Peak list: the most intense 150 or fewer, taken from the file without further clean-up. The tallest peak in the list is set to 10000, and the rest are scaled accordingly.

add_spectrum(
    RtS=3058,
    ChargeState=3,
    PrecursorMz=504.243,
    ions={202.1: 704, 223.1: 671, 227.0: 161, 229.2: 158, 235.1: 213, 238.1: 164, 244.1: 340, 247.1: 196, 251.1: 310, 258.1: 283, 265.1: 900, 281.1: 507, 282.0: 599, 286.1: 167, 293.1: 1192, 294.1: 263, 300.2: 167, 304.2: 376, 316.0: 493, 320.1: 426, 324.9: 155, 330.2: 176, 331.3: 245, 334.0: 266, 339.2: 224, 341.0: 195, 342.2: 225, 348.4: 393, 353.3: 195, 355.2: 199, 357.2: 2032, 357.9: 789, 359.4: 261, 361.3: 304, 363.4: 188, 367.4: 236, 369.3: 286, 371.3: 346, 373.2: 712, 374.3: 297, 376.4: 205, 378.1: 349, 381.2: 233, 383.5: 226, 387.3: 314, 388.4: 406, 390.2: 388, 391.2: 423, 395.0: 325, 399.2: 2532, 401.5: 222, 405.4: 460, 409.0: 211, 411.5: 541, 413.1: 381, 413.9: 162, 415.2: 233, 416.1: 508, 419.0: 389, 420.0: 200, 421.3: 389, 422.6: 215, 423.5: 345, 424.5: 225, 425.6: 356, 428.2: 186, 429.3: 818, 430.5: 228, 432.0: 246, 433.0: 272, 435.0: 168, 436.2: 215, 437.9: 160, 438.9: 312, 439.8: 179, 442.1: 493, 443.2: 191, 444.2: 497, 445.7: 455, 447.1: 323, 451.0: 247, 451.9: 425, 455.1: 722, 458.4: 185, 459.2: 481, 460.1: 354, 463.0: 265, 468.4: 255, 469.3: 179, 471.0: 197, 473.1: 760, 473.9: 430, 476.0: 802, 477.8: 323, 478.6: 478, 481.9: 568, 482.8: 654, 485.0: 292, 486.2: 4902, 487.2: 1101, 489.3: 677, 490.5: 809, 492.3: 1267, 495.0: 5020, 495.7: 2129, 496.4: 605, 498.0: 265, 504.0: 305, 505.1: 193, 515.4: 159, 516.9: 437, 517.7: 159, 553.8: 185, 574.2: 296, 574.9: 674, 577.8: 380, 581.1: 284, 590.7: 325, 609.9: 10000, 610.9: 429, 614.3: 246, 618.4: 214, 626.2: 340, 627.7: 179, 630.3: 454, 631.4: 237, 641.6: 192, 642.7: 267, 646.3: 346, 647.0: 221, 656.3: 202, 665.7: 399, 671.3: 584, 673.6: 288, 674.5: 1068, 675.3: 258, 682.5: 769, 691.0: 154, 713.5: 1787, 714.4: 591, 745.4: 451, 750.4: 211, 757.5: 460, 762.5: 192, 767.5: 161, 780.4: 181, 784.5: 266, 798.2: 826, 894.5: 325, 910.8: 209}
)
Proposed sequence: YEAN[Deamidated]M[Oxidation]GDPEVLKK
Assignment confidence: highly likely, 90%
Mods: deamidation on N4 and oxidation on M5; Monoisotopic mass: 1509.7021 Da; Share of listed intensity explained: 23%; Bonds covered: 4 of 12; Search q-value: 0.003; Order not fixed by the main ion series: A3-M5, G6-D7, P8-K13
Peak assignments:
265.1: a2
293.1: b2
357.2: y6++
609.9: y11++
626.2: b5
674.5: y12++
713.5: y6
714.4: y6 M+1
798.2: b7

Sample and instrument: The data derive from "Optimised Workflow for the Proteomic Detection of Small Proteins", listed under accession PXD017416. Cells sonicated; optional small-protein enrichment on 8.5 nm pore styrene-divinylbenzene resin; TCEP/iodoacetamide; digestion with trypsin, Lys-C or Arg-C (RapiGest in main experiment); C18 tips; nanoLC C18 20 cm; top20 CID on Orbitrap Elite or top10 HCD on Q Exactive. Recorded for this sample: organism: Bacillus subtilis; strain: 168 trp+; material: cells; extract: Arg-C digest; method: LTQ Orbitrap Elite, CID. The enzyme used for digestion was trypsin. The experiment used CID for fragmentation. Fragment tolerance: 0.5 m/z.